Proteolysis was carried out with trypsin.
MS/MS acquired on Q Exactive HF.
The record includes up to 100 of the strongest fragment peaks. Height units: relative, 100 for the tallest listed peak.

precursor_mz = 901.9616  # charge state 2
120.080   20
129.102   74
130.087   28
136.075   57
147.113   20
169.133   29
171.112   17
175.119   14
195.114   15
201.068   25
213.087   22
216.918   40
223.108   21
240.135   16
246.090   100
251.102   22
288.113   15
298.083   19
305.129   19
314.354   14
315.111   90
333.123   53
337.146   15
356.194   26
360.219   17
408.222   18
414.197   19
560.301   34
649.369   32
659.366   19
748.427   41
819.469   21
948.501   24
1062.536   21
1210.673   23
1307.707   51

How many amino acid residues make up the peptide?
Its length is 16 residues.

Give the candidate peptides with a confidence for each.
MNSYPPVNQLVAENVK (firm, 99%)

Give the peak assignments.
129.102 [y1-18], 130.087 [y1-17], 136.075 [immonium Y], 147.113 [y1], 171.112 [int VA], 223.108 [int SY-28], 246.090 [b2], 251.102 [int SY], 305.129 [a3], 315.111 [b3-18], 333.123 [b3], 356.194 [int NQL], 360.219 [y3], 408.222 [int PPVN], 414.197 [int VAEN], 560.301 [y5], 659.366 [y6], 1210.673 [y11], 1307.707 [y12]

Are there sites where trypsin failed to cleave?
Count: 0.